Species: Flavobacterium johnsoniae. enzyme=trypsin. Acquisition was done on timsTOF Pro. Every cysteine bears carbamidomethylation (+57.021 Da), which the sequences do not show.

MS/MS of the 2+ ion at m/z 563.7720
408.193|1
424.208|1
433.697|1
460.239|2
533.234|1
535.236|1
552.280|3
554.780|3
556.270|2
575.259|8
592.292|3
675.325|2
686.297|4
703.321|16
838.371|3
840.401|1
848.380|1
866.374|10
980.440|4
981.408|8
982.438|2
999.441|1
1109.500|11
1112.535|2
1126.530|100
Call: RMATDQYNK [secure]
Precursor error: +5.1 ppm | Cleavages seen: 5 of 8 | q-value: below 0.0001 | Neutral mass: 1125.529 Da | Residues whose order the peaks leave open: R1-T4
Assigned peaks:
b7 2+ 433.697
b4 460.239
y4 552.280
b5 575.259
a6 675.325
b6-NH3 686.297
b6 703.321
b7-H2O 848.380
b7 866.374
b8 980.440
p 1126.530